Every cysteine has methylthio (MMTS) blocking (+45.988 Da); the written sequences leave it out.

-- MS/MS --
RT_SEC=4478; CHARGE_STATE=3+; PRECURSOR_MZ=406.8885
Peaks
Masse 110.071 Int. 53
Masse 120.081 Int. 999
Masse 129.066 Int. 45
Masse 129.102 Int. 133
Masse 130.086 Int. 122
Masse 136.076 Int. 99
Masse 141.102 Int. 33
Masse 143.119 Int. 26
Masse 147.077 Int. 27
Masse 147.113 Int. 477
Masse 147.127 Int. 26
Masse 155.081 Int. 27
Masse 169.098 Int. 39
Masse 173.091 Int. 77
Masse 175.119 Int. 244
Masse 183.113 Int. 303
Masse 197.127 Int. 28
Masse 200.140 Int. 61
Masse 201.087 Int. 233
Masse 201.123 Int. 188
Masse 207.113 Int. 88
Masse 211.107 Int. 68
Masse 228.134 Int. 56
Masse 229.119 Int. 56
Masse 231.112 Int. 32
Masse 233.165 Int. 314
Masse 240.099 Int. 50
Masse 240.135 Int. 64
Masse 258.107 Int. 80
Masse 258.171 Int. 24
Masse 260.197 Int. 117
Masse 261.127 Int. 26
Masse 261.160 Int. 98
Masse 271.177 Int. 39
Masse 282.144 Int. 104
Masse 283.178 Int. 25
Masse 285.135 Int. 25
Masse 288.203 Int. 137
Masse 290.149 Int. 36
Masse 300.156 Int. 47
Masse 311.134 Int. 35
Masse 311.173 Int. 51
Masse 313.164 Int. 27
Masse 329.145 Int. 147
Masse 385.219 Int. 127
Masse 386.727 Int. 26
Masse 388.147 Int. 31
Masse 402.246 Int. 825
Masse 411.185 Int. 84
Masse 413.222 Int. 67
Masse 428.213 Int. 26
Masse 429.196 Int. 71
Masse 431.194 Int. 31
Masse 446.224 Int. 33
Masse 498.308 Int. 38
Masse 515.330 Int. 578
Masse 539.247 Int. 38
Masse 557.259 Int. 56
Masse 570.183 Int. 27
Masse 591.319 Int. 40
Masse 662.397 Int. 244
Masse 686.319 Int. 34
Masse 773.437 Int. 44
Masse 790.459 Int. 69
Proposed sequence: EVAEQFLNIR, high, 99%
Calculated mass: 1217.6404 Da | Bond coverage: 8 of 9 | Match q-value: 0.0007 | From protein: Cytochrome b-c1 complex subunit 2, mitochondrial (Uqcrc2, P32551) | Precursor neutral mass: 1217.644 Da | Stretches of unproven order: E1-V2
Identified fragments:
y1: 175.12
y2: 288.20
y3: 402.25
y4: 515.33
y4++: 258.17
y5: 662.40
y6: 790.46
b2: 229.12
b3: 300.16
b4: 429.20
b5: 557.26
y2-NH3: 271.18
y3-NH3: 385.22
y4-NH3: 498.31
y6-NH3: 773.44
b2-H2O: 211.11
b3-H2O: 282.14
b4-H2O: 411.19
b5-H2O: 539.25
b6-H2O: 686.32
a2: 201.12
int AE-CO: 173.09
int LN-CO: 200.14
int AE: 201.09
int LN: 228.13
int FL-CO: 233.17
int EQ-H2O: 240.10
int EQ: 258.11
int FL: 261.16
int AEQ-H2O: 311.13
int AEQ: 329.15
int VAEQ: 428.21
F immonium: 120.08

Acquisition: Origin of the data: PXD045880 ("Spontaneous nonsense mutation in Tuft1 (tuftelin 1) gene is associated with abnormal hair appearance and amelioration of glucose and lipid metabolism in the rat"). Source organism: Rattus norvegicus. Experimental condition: strain: BXH6 recombinant inbred; material: liver; genotype: Tuft1 nonsense mutant. Digested with trypsin. MS instrument: Orbitrap Exploris 480 | fragmentation: HCD.